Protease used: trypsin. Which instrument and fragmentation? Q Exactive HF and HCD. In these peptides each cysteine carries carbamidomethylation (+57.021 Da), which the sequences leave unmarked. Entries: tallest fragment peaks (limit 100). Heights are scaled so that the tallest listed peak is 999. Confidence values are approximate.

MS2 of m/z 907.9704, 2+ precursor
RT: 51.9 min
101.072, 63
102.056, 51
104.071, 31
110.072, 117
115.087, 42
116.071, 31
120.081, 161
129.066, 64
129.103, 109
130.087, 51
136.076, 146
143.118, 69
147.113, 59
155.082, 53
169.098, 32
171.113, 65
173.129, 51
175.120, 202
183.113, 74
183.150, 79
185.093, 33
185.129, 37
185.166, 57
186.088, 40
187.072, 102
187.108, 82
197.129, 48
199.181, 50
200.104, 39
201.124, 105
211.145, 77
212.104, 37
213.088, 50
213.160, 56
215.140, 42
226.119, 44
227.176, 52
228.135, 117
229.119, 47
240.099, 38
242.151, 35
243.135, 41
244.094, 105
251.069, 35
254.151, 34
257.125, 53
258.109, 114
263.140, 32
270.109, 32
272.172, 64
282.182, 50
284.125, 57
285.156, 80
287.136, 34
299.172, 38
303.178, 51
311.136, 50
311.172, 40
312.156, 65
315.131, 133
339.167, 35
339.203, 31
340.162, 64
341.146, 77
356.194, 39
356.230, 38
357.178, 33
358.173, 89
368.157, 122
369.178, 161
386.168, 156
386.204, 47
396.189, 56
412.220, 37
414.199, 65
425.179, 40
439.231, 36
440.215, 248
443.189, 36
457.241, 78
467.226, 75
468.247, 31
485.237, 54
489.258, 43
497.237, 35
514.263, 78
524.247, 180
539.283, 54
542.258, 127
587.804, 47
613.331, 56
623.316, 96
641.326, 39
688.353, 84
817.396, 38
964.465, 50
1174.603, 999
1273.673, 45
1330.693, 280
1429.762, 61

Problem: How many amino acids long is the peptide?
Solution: The peptide has 18 residues.

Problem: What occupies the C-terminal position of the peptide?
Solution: That is arginine (R).

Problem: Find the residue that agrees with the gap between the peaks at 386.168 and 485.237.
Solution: A residue mass of 99.068, that of valine (V), matches the observed gap of 99.069.

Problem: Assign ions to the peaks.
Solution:
- a2+, 101.072
- imm(E), 102.056
- imm(F), 120.081
- b2+, 129.066
- internal AV-CO, 143.118
- internal AV, 171.113
- y1+, 175.120
- internal PL-CO, 183.150
- internal GE, 187.072
- internal VP, 197.129
- internal AQ, 200.104
- internal PL, 211.145
- internal GAV, 228.135
- b3-H2O+, 240.099
- internal GEG, 244.094
- internal GVP, 254.151
- b3+, 258.109
- internal GAVG, 285.156
- a4+, 287.136
- y3+, 303.178
- b4+, 315.131
- internal EGAV, 357.178
- a5+, 358.173
- b5-H2O+, 368.157
- b5+, 386.168
- a6+, 457.241
- b6-H2O+, 467.226
- b6+, 485.237
- y4+, 489.258
- a7+, 514.263
- b7-H2O+, 524.247
- y9++, 539.283
- b7+, 542.258
- y10++, 587.804
- a8+, 613.331
- b8-H2O+, 623.316
- b8+, 641.326
- y6+, 688.353
- y7+, 817.396
- y8+, 964.465
- y10+, 1174.603
- y11+, 1273.673
- y12+, 1330.693
- y13+, 1429.762

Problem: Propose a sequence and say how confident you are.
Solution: AGEGAVGVPLFQ[+0.9840]AQWGAR
Confidence in the match: 98%